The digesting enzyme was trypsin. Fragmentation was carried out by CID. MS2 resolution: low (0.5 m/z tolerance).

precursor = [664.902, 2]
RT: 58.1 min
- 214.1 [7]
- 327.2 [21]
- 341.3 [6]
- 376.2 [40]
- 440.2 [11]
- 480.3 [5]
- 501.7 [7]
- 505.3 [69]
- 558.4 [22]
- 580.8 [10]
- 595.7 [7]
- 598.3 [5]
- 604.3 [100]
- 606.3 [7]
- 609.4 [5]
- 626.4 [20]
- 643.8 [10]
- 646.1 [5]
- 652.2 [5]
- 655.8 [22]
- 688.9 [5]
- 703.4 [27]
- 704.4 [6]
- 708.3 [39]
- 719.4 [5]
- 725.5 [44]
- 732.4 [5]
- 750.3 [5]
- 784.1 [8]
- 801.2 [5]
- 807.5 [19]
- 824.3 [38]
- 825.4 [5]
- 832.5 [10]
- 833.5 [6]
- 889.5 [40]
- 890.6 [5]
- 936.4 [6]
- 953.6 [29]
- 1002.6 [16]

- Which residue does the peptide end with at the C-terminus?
  Residue: lysine (K).

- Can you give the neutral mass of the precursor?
  It is 1327.789 Da, since (m/z − 1.00728) × 2 gives that value.

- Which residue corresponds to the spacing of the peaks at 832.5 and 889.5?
  Spacing 57.0 -> glycine (G), residue mass 57.0.

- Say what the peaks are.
  214.1 -> b2; 327.2 -> b3; 376.2 -> y1; 440.2 -> b4; 480.3 -> b5-NH3; 501.7 -> y7^2; 505.3 -> y2; 558.4 -> y8^2; 598.3 -> a6; 604.3 -> y3; 609.4 -> b6-NH3; 626.4 -> b6; 655.8 -> parent-H2O^2; 703.4 -> y4; 704.4 -> y4 isotope; 708.3 -> b7-NH3; 725.5 -> b7; 807.5 -> b8-NH3; 824.3 -> b8; 825.4 -> b8 isotope; 832.5 -> y5; 833.5 -> y5 isotope; 889.5 -> y6; 890.6 -> y6 isotope; 936.4 -> b9-NH3; 953.6 -> b9; 1002.6 -> y7

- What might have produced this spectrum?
  VNILGEVVEK(+229.16)
Estimated confidence: 0.99

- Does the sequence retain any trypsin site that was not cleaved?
  No missed cleavages.

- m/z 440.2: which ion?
  The peak at m/z 440.2 is b4: the first 4 residues (VNIL), charge 1+.